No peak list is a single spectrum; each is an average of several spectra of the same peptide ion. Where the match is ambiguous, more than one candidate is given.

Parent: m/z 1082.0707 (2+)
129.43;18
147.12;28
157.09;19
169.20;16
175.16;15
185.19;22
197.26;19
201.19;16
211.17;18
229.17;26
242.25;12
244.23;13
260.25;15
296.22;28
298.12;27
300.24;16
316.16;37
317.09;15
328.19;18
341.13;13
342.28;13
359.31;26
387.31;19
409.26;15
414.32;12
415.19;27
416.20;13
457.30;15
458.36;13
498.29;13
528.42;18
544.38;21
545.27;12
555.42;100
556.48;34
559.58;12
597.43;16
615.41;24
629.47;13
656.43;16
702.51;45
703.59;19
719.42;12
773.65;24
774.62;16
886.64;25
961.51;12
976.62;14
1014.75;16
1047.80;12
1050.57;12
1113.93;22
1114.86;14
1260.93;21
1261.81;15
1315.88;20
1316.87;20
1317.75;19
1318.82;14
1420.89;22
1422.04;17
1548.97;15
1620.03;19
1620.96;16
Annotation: 147.12 y(1) +K | 260.25 y(2) +L | 359.31 y(3) +V | 458.36 y(4) +V | 555.42 y(5) +P | 702.51 y(6) +F | 773.65 y(7) +A | 886.64 y(8) +L | 1014.75 y(9) +Q | 1260.93 y(11) +FV | 1420.89 y(12) +C[+57.0215] | 1548.97 y(13) +Q | 1620.03 y(14) +A | 185.19 b(2) +SP | 316.16 b(3) +M | 415.19 b(4) +V | 544.38 b(5) +E | 615.41 b(6) +A | 1050.57 b(9) +QC[+57.0215]F | 242.25 y(2)-18 | 298.12 b(3)-18 | 597.43 b(6)-18 | 157.09 a(2) | 387.31 a(4) | 556.48 y(5) iso1 | 703.59 y(6) iso1 | 1261.81 y(11) iso1 | 1422.04 y(12) iso1 | 1620.96 y(14) iso1
Best candidate: SPMVEAQC[+57.0215]FVQLAFPVVLK, probability 0.99
Modifications: carbamidomethylation on C8

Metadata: Source organism: Zea mays. Tandem mass spectra were obtained by HCD. Expect fragment mass errors of up to 0.5 m/z.